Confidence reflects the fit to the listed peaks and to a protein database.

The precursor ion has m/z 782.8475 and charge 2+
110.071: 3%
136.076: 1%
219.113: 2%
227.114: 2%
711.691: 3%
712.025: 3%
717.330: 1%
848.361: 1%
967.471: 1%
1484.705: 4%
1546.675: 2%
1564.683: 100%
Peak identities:
ion	m/z
y2	227.114
y6	717.330
y8	967.471
b7	848.361
parent	1564.683
H immonium	110.071
Y immonium	136.076
Call: YMDTSHLFNTQHA, probability 0.90
Bonds covered: 3 of 12 | Measured neutral mass: 1563.680 Da | Residues the ladder does not order: Y1-S5, H6-L7, F8-Q11, H12-A13

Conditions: The sample material stems from Homo sapiens. Experimental condition: run type: fraction series; strain: SK-N-MC expressing HLA-A*02:01; material: cells; health: Ewing sarcoma; treatment: untreated; extract: HLA class I peptides (bb7.2 immunoprecipitation); fraction: 9. Note that the peptides were measured with no protease digestion. The measurements were made on Orbitrap Fusion.